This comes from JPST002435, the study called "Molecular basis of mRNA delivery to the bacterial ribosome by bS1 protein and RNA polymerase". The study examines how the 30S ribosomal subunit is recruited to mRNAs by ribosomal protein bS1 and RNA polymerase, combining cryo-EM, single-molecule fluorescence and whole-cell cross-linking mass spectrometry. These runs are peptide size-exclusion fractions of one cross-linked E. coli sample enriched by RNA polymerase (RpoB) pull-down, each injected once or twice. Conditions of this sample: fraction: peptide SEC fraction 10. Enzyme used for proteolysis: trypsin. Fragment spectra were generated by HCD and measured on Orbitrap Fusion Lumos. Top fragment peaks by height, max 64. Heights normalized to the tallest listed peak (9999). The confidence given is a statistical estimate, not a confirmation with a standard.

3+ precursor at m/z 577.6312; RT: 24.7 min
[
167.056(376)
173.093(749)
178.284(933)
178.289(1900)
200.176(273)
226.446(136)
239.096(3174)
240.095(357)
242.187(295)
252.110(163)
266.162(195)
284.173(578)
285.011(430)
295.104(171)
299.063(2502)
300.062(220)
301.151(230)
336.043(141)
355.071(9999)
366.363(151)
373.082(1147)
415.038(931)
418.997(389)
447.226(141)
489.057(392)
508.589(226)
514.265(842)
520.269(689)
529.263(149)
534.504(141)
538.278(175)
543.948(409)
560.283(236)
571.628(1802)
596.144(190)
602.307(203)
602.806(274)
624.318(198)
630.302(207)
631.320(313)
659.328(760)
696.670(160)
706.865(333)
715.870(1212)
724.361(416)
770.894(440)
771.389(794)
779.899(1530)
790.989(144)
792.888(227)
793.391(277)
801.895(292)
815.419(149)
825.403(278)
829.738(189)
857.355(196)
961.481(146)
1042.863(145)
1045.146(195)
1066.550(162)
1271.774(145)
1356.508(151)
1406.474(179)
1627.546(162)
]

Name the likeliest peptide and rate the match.
  TAQINHLQGHFAEHK [very high, 99%]

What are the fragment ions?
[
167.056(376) ?
173.093(749) b2
178.284(933) ?
178.289(1900) ?
200.176(273) ?
226.446(136) ?
239.096(3174) ?
240.095(357) ?
242.187(295) ?
252.110(163) ?
266.162(195) y2-H2O
284.173(578) y2
285.011(430) ?
295.104(171) ?
299.063(2502) ?
300.062(220) ?
301.151(230) b3
336.043(141) ?
355.071(9999) ?
366.363(151) ?
373.082(1147) ?
415.038(931) ?
418.997(389) ?
447.226(141) ?
489.057(392) ?
508.589(226) ?
514.265(842) ?
520.269(689) y13+++
529.263(149) ?
534.504(141) ?
538.278(175) ?
543.948(409) y14+++
560.283(236) ?
571.628(1802) p-H2O+++
596.144(190) ?
602.307(203) y10++
602.806(274) y10++ M+1
624.318(198) b11++
630.302(207) ?
631.320(313) y5
659.328(760) y11++
696.670(160) ?
706.865(333) y12-H2O++
715.870(1212) y12++
724.361(416) b13++
770.894(440) y13-H2O++
771.389(794) y13-NH3++
779.899(1530) y13++
790.989(144) ?
792.888(227) b14++
793.391(277) b14++ M+1
801.895(292) ?
815.419(149) y14++
825.403(278) y7
829.738(189) ?
857.355(196) ?
961.481(146) ?
1042.863(145) ?
1045.146(195) ?
1066.550(162) y9
1271.774(145) ?
1356.508(151) ?
1406.474(179) ?
1627.546(162) ?
]